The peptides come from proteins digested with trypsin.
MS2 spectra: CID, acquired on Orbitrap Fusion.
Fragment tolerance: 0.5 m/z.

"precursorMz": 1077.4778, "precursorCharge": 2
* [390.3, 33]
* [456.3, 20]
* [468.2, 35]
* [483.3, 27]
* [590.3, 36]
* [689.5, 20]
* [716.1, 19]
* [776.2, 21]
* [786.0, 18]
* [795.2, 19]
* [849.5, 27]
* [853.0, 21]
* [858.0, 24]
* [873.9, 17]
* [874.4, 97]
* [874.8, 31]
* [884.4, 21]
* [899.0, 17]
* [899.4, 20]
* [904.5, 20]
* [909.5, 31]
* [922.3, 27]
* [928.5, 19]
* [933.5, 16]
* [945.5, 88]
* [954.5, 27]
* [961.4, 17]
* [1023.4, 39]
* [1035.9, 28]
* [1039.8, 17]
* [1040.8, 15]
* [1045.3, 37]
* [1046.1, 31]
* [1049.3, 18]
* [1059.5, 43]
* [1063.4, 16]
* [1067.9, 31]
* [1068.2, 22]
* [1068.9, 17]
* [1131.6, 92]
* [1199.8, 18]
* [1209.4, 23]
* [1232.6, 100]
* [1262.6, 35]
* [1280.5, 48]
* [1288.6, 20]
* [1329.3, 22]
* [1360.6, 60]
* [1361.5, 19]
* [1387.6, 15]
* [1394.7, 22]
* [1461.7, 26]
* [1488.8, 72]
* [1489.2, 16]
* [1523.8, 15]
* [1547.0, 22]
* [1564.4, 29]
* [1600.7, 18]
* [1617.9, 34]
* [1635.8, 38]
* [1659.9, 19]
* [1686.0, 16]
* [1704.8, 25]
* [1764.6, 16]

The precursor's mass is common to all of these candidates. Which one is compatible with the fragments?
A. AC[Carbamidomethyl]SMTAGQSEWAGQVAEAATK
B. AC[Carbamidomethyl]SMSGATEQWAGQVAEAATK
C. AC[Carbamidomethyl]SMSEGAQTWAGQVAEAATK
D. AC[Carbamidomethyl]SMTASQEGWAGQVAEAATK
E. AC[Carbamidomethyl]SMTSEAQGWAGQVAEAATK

Answer: C

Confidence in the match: 99%
Annotated peaks: 390.3 -> y4, 590.3 -> y6 +AE, 689.5 -> y7 +V, 874.4 -> y9 +GQ, 945.5 -> y10 +A, 1131.6 -> y11 +W, 1232.6 -> y12 +T, 1360.6 -> y13 +Q, 1488.8 -> y15 +GA, 1617.9 -> y16 +E, 1704.8 -> y17 +S, 853.0 -> y17^2+, 922.3 -> b9, 1023.4 -> b10 +T, 1209.4 -> b11 +W, 1280.5 -> b12 +A, 1564.4 -> b15 +GQV, 1635.8 -> b16 +A, 1764.6 -> b17 +E, 928.5 -> y10-17, 776.2 -> b8-18, 904.5 -> b9-18, 1262.6 -> b12-18, 1361.5 -> y13 iso1